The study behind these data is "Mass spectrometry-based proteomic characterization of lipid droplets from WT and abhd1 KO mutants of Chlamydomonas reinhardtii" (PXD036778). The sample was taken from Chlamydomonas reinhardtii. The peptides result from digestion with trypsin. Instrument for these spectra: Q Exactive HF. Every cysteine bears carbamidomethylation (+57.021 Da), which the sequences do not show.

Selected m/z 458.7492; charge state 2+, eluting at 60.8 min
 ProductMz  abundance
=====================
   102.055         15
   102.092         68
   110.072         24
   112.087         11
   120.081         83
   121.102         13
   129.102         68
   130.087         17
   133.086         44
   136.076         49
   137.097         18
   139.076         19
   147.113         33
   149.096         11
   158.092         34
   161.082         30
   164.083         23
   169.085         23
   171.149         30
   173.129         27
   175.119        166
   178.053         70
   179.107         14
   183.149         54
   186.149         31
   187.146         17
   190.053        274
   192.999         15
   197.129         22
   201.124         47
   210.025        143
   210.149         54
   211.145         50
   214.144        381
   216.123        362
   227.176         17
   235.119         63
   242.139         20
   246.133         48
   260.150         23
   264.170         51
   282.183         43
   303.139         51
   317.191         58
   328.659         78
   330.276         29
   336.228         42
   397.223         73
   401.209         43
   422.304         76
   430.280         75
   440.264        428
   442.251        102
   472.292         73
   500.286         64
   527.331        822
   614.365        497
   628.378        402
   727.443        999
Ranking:
  [+42.0106]-M[+15.9949]LSPIAAR (secure, 99%)
Modifications: acetylation on the N-terminus and oxidation on M1
Calculated mass: 915.4848 Da
Precursor mass error: -1.0 ppm
Bonds covered: 6 of 7
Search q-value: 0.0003
Source protein: Major facilitator superfamily (MFS) profile domain-containing protein (CHLRE_16g676250v5, A8J3N0)
Position in protein: 1-8
Taxon: Chlamydomonas reinhardtii
Precursor neutral mass: 915.484 Da
Residues whose order the peaks leave open: none
Fragment matches:
175.119,y1
317.191,y3
430.280,y4
527.331,y5
264.170,y5++
614.365,y6
727.443,y7
190.053,b1
303.139,b2
158.092,y1-NH3
173.129,int. LS-CO
183.149,int. PI-CO
201.124,int. LS
211.145,int. PI
282.183,int. PIA
112.087,imm R-NH3